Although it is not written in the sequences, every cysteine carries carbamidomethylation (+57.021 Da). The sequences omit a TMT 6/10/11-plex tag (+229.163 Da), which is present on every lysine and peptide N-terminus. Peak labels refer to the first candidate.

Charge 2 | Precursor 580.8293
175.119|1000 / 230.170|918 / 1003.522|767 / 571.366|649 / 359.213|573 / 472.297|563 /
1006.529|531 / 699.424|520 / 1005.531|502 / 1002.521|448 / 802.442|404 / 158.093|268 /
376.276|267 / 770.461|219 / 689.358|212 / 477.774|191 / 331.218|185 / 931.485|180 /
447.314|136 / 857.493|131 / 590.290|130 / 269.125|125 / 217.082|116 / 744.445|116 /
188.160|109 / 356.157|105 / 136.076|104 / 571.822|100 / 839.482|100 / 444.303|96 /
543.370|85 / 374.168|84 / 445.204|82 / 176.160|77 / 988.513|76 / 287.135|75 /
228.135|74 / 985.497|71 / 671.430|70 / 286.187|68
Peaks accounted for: 175.119 y1 | 590.290 y5 | 689.358 y6 | 802.442 y7 | 359.213 b1 | 472.297 b2 | 571.366 b3 | 699.424 b4 | 770.461 b5 | 857.493 b6 | 158.093 y1-NH3 | 287.135 y2-NH3 | 374.168 y3-NH3 | 445.204 y4-NH3 | 839.482 b6-H2O | 331.218 a1 | 444.303 a2 | 543.370 a3 | 671.430 a4 | 571.822 precursor-H2O 2+ | 217.082 int(SE) | 228.135 int(VQ) | 230.170 whole tag
Top hit: ELVQASER
Probability correct: 0.99
Modifications: only the fixed ones
Monoisotopic mass: 1159.6400 Da
Precursor mass error: +3.5 ppm
Matched intensity: 63%
Cleavages seen: 7 of 7
Source protein: Serine/threonine-protein kinase MRCK alpha (Cdc42bpa, Q3UU96)
Protein positions: 550-557
Organism: Mus musculus
Measured neutral mass: 1159.644 Da

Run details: The sample under study is from Mus musculus. Conditions of this sample: material: spinal cord, Triton X-100 insoluble fraction; extract: 0.5% Triton X-100 insoluble fraction. Proteins were digested with trypsin. These spectra were measured on Orbitrap Fusion Lumos.